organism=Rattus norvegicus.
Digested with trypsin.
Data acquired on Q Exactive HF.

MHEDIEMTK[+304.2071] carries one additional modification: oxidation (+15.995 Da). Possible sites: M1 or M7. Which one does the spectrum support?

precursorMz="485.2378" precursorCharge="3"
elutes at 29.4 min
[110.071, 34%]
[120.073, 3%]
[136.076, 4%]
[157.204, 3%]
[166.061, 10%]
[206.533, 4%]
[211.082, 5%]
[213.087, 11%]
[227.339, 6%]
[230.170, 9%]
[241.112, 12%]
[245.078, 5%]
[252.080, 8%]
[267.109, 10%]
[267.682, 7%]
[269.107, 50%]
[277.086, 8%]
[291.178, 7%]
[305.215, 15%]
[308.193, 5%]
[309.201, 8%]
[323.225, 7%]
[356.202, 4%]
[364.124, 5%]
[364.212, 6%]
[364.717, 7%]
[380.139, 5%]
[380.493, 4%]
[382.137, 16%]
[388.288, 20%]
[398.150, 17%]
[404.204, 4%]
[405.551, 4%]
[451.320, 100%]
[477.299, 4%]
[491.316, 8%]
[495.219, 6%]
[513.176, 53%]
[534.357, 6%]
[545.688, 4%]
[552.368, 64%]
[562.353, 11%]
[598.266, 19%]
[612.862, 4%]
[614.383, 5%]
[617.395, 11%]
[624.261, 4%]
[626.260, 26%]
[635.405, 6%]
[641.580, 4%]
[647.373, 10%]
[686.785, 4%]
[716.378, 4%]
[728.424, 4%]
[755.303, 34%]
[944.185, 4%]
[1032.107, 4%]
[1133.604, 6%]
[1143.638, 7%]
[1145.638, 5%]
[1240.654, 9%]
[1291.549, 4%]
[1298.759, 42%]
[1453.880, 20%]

The answer is M7, corresponding to MHEDIEM[+15.9949]TK[+304.2071]. The site that agrees with b2 at 269.107, b4 at 513.176 and b6 at 755.303 is M7 and not M1.

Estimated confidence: 0.99
Ions assigned: 110.07: imm(H); 241.11: a2; 245.08: internal ED; 267.11: internal HE; 267.68: y2-H2O(2+); 269.11: b2; 277.09: internal EM[+15.9949]; 305.22: cleaved tag; 364.12: internal HED-H2O; 380.14: b3-H2O; 382.14: internal HED; 398.15: b3; 451.32: y1; 495.22: internal HEDI; 513.18: b4; 534.36: y2-H2O; 552.37: y2; 598.27: a5; 626.26: b5; 635.41: y3-CH4SO; 755.30: b6